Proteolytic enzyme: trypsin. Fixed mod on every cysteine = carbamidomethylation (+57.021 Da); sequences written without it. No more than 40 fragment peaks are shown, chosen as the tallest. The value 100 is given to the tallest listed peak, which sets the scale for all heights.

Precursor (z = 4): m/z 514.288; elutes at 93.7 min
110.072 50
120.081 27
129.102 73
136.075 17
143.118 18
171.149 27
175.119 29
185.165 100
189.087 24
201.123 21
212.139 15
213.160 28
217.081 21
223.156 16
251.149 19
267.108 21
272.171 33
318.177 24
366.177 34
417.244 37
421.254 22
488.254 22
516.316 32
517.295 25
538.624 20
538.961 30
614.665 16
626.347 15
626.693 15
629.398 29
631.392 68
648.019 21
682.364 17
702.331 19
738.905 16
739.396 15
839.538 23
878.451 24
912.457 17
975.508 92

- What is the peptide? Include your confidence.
  IVVEHIIM[Oxidation]KPSCPLFVR
Chance of being right: 0.99

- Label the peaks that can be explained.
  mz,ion
110.072,imm H
120.081,imm F
175.119,y1
185.165,a2
213.160,b2
223.156,int. HI-CO
251.149,int. HI
267.108,int. EH
366.177,int. VEH
421.254,y3
488.254,y8^2+
538.624,y13^3+
538.961,y13^3+ 13C
614.665,y15^3+
631.392,y5
682.364,y11^2+
738.905,y12^2+
878.451,y7
975.508,y8
Likely also present: SEEDKIPLLVVGNK, charge 3, m/z 514.29; its peaks: b2 217.081, y3 318.177, y4 417.244, y5 516.316, y6 629.398, b6 702.331, y8 839.538